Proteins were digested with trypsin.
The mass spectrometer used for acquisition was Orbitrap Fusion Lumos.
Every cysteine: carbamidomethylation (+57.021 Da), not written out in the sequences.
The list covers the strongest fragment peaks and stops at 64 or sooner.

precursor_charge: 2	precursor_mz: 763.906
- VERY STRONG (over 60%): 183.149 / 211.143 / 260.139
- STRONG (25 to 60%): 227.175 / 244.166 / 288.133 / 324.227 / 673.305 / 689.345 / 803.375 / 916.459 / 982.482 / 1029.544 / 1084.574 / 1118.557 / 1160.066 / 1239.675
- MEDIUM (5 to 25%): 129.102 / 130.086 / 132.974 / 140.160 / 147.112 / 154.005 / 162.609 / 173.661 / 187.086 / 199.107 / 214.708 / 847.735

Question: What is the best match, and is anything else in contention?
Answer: TWPLILDTDDLPK (almost certain)

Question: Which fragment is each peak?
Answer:
* 129.10 = y1-H2O+
* 130.09 = y1-NH3+
* 147.11 = y1+
* 183.15 = internal-PL-CO
* 211.14 = internal-PL
* 227.18 = internal-LI
* 244.17 = y2+
* 260.14 = a2+
* 288.13 = b2+
* 324.23 = internal-PLI
* 803.38 = y7+
* 916.46 = y8+
* 1029.54 = y9+
* 1239.68 = y11+

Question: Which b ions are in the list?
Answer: b2.

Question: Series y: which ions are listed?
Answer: y1, y2, y7, y8, y9 and y11.

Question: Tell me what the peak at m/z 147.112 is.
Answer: m/z 147.112 is labelled y1+, which refers to the last residue (K), charge 1+.